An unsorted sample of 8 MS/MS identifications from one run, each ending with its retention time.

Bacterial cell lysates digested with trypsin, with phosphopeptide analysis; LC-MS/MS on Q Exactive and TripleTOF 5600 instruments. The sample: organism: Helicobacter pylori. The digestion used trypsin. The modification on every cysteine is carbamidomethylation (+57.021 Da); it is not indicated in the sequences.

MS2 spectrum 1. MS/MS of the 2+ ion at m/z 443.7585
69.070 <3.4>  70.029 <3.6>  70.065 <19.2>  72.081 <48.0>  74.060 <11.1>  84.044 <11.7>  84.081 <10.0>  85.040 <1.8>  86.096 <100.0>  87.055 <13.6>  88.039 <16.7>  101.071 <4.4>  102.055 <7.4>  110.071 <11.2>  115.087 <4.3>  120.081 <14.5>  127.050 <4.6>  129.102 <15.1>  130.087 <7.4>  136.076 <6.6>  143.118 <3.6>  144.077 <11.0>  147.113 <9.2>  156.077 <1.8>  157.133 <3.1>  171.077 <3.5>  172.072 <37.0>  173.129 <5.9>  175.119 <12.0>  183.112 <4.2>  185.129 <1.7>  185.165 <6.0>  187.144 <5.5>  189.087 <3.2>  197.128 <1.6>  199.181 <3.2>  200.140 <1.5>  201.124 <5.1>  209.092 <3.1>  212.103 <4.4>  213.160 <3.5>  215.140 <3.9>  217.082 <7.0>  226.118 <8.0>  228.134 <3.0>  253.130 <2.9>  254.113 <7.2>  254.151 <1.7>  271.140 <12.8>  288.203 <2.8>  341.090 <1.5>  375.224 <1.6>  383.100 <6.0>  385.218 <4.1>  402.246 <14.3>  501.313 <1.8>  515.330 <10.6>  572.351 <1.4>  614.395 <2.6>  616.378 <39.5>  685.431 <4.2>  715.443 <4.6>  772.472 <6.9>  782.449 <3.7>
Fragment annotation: y1 175.119, y2 288.203, y3 402.246, y4 515.330, y5 616.378, y6 715.443, y7 772.472, b2 172.072, b3 271.140, y3-17 385.218, b3-18 253.130, b3-17 254.113, a1 87.055, a2 144.077, int. VT-28 173.129, int. VT-18 183.112, int. TL-28 187.144, int. TL-18 197.128, int. LN-28 200.140, int. VT 201.124, int. TL 215.140, int. LN 228.134, immonium V 72.081, immonium T 74.060, immonium L/I 86.096
Assignment: NGVTLNIR
How sure: 0.99
RT: 89.2 min

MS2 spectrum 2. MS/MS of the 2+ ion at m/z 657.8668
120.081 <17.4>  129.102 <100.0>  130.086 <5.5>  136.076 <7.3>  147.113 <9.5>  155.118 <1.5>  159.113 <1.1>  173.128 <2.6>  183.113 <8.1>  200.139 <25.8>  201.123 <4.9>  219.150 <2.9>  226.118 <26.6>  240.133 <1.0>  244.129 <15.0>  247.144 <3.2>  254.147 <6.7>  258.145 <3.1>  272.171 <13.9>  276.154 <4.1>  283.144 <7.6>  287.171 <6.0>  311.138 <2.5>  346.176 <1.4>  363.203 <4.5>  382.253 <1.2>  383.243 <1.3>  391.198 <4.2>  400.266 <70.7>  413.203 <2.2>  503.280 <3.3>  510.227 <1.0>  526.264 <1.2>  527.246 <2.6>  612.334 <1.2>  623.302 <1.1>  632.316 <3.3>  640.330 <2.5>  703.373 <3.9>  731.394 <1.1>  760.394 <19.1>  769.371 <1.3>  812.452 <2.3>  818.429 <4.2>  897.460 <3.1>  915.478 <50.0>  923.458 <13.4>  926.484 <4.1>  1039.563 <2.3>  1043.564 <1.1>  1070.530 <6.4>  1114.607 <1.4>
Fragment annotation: y1 147.113, y2 276.154, y4 503.280, y5 632.316, y6 731.394, y7 818.429, y8 915.478, y9 1043.564, y10 1114.607, b2 201.123, b8 812.452, b9 926.484, b10 1039.563, y1-18 129.102, y1-17 130.086, y2-18 258.145, y8-18 897.460, b2-18 183.113, b3-18 254.147, a2 173.128, int. SAK 287.171, int. PSVE 413.203, int. PSVEN 527.246, int. PSVENL 640.330
Assignment: LSAKPSVENLEK
How sure: 0.99
Looks chimeric with: GSVFYGSTDPRK, 2+, precursor 657.33. Ions: b3 244.129, b4 391.198, y3 400.266, y6 703.373, y7 760.394, y8 923.458, y9 1070.530
RT: 53.0 min

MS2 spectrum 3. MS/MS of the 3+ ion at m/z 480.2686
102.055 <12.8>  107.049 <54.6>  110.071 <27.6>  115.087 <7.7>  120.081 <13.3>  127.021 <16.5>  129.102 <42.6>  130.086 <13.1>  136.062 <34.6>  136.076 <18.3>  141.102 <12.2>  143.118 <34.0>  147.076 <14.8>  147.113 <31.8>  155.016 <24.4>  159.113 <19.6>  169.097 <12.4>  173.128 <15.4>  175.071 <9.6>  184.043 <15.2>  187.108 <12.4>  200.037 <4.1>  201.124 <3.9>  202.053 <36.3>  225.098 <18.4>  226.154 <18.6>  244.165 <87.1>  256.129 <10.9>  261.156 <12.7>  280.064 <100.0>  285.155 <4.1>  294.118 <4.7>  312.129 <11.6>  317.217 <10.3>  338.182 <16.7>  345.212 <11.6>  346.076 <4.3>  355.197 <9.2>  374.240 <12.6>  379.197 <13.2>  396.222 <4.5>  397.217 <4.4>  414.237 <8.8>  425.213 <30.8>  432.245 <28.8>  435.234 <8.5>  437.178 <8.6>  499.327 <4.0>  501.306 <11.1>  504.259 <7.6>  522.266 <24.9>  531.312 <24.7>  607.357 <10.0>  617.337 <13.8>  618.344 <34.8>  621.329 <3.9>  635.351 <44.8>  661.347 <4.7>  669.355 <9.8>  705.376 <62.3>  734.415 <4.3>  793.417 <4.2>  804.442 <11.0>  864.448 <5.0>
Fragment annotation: y1 147.113, y2 244.165, y3 345.212, y4 432.245, y5 531.312, y6 618.344, y7 705.376, y8 804.442, b2 201.124, b3 338.182, b4 425.213, b5 522.266, b6 635.351, b7 734.415, y1-18 129.102, y1-17 130.086, y2-18 226.154, y4-18 414.237, b5-18 504.259, b6-18 617.337, a2 173.128, a4 397.217, a6 607.357, int. SS-28 147.076, int. VS-28 159.113, int. VS-18 169.097, int. SS 175.071, int. VS 187.108, int. SH 225.098, int. SHS-18 294.118, int. SHS 312.129, int. HSPL 435.234, immonium H 110.071
Assignment: ISHSPLVSSVSTPK
How sure: 0.99
RT: 61.8 min

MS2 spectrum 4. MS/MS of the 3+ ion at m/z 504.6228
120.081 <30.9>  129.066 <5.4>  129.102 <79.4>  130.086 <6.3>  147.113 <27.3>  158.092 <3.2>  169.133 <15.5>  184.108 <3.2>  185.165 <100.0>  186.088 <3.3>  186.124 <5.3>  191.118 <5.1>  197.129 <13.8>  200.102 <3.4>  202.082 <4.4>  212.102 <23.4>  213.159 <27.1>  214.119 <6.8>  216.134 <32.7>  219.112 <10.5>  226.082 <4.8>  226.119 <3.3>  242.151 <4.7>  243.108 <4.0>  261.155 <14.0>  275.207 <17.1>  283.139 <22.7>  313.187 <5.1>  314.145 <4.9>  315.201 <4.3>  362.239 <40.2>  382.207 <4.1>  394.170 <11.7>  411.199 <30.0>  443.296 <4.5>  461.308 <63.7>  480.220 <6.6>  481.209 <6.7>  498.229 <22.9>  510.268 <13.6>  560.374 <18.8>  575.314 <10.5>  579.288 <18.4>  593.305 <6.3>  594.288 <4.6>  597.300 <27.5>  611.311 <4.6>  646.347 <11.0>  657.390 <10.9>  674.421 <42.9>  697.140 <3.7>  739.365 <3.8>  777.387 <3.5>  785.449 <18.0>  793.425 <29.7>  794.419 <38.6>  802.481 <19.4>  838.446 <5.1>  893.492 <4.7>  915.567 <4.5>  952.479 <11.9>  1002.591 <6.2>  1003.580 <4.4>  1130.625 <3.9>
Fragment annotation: y1 147.113, y2 275.207, y3 362.239, y4 461.308, y5 560.374, y6 674.421, y7 802.481, y8 915.567, y9 1002.591, b2 197.129, b4 382.207, b5 510.268, b6 597.300, b8 838.446, b9 952.479, y1-18 129.102, y1-17 130.086, y4-18 443.296, y6-17 657.390, y7-17 785.449, b6-18 579.288, a2 169.133, int. PNA 283.139, int. NVV 313.187, int. NAQ 314.145, int. VSK 315.201, int. PNAQ 411.199, int. PNAQS 498.229, int. PNAQSL 611.311
Assignment: VPNAQSLQNVVSKK
How sure: 0.99
RT: 104.2 min

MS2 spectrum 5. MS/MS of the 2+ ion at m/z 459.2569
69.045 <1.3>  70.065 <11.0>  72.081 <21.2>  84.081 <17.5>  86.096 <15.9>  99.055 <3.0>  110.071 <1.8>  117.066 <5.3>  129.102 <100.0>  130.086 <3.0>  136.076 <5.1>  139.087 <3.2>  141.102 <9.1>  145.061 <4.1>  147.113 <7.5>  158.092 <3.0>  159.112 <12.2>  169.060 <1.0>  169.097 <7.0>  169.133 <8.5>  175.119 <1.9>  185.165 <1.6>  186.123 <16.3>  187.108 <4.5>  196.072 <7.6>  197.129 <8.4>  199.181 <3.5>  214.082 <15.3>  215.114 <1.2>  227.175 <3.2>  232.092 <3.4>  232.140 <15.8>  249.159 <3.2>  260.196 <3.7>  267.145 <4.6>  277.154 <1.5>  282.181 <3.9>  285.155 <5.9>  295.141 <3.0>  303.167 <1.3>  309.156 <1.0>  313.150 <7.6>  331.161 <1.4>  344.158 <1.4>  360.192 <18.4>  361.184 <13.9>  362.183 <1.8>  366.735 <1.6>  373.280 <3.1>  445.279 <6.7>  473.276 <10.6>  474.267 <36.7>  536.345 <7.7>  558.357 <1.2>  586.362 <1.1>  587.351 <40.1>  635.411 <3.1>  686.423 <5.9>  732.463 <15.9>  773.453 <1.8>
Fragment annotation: y1 175.119, y2 232.140, y3 361.184, y4 474.267, y5 587.351, y6 686.423, y7 773.453, b2 145.061, b3 232.092, b4 331.161, y1-17 158.092, y2-17 215.114, y3-17 344.158, b3-18 214.082, b4-18 313.150, a2 117.066, a4 303.167, immonium V 72.081, immonium L/I 86.096
Assignment: GSSVLIEGR
How sure: 0.99
RT: 44.2 min

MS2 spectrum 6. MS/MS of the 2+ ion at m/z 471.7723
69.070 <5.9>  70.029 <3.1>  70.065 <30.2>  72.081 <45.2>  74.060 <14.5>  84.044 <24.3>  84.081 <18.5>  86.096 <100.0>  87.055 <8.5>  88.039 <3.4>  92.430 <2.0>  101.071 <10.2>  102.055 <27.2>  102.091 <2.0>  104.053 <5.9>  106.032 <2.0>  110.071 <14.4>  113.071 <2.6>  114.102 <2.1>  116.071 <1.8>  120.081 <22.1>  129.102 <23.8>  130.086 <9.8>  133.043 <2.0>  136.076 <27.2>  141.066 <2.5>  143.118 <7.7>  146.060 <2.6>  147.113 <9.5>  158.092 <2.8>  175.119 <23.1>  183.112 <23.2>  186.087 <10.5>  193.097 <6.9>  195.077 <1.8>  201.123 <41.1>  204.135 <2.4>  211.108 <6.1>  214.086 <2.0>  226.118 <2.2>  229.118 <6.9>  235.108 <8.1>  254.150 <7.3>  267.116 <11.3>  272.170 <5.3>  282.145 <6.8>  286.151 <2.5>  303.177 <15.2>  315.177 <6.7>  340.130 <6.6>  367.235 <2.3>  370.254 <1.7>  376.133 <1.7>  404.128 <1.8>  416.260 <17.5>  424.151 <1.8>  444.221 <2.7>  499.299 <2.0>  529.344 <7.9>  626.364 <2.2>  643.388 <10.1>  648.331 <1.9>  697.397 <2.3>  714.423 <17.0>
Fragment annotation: y1 175.119, y2 303.177, y3 416.260, y4 529.344, y5 643.388, y6 714.423, b2 229.118, y1-17 158.092, y2-17 286.151, y5-17 626.364, y6-17 697.397, b2-18 211.108, b3-18 282.145, a1 102.055, a2 201.123, int. AN 186.087, immonium V 72.081, immonium E-18 84.044, immonium L/I 86.096, immonium N 87.055, immonium Q 101.071
Assignment: EVANLLQR
How sure: 0.99
RT: 98.1 min

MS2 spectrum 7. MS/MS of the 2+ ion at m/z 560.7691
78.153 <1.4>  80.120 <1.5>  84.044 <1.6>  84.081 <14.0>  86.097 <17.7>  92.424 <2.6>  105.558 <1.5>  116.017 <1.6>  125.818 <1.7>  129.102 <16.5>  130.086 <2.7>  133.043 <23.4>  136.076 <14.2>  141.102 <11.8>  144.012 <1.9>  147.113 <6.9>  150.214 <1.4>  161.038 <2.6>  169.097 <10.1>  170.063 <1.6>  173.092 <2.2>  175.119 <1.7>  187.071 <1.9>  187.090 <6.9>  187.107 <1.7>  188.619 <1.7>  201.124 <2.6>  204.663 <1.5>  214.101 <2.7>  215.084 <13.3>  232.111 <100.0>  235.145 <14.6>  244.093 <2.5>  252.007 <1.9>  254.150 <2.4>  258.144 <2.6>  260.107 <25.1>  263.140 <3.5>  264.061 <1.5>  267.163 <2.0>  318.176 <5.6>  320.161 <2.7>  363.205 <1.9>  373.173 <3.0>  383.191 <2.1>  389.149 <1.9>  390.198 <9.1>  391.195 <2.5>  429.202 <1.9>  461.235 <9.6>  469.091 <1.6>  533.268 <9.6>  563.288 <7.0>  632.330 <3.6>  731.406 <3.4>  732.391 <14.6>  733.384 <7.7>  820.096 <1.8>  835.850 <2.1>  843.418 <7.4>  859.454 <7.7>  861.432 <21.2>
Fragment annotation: y1 147.113, y3 390.198, y4 461.235, y7 732.391, y8 861.432, b2 260.107, b3 389.149, y1-18 129.102, y1-17 130.086, y2-18 258.144, y3-17 373.173, y8-18 843.418, a1 133.043, a2 232.111, int. TA 173.092, int. EG 187.071, int. NE 244.093, immonium E-18 84.044, immonium K-17 84.081, immonium L/I 86.097
Assignment: CVEGITANEK
How sure: 0.99
RT: 14.1 min

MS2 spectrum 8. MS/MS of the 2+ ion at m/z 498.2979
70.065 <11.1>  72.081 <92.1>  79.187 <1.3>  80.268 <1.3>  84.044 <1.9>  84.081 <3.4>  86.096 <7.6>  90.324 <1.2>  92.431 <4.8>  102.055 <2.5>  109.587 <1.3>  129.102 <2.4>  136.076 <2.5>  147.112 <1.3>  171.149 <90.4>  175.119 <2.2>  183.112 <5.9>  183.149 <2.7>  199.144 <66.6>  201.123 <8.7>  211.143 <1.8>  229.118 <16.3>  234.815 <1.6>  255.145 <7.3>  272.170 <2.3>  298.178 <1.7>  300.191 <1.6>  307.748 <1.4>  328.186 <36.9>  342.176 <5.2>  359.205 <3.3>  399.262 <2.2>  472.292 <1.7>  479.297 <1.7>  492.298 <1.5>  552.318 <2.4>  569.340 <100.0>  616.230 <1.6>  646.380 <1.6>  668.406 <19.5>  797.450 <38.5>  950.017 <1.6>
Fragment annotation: y1 175.119, y2 272.170, y3 359.205, y4 472.292, y5 569.340, y6 668.406, y7 797.450, b2 199.144, b3 328.186, y2-17 255.145, y3-17 342.176, y5-17 552.318, a2 171.149, a3 300.191, int. IS-18 183.112, int. PI-28 183.149, int. IS 201.123, int. PI 211.143, int. VE 229.118, int. PIS 298.178, immonium P 70.065, immonium V 72.081, immonium E-18 84.044, immonium L/I 86.096, immonium E 102.055
Assignment: VVEVPISPR
How sure: 0.99
RT: 96.6 min